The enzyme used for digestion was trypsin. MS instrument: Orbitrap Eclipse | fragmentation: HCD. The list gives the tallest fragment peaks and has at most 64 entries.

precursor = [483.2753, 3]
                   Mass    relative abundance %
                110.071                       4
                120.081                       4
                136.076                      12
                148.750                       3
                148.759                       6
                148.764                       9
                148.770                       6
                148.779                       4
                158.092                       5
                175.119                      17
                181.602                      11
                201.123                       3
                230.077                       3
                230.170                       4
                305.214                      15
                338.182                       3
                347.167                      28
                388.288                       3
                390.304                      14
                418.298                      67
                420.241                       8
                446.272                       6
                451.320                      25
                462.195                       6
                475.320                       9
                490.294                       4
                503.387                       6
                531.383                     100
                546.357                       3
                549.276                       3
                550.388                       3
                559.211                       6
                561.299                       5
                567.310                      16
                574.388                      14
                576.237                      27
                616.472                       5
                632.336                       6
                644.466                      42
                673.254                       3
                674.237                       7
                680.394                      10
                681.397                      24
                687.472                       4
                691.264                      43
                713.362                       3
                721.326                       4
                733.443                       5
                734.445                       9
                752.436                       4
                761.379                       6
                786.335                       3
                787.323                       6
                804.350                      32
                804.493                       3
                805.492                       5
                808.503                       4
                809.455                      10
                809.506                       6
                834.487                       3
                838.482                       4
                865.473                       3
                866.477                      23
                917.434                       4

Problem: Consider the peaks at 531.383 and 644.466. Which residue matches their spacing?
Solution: A gap of 113.083 fits leucine or isoleucine (L/I), residue mass 113.084.

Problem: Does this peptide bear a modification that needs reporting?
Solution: Yes, this peptide has a TMTpro tag on the N-terminus.

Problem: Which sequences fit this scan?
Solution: {"[TMTpro]-ILILDNDGDR": 0.99}

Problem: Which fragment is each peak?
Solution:
- 531.383: b2
- 418.298: b1
- 691.264: y6
- 644.466: b3
- 804.350: y7
- 347.167: y3
- 576.237: y5
- 175.119: y1
- 305.214: whole tag
- 390.304: a1
- 674.237: y6-NH3
- 462.195: y4
- 787.323: y7-NH3
- 559.211: y5-NH3
- 503.387: a2
- 616.472: a3
- 158.092: y1-NH3
- 917.434: y8
- 230.077: internal DN
- 673.254: y6-H2O
- 786.335: y7-H2O

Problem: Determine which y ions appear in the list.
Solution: y1, y3, y4, y5, y6, y7 and y8.

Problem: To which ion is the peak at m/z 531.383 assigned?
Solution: m/z 531.383 corresponds to b2, i.e. the first 2 residues (IL), charge 1+.

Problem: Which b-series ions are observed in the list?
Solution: b1, b2 and b3.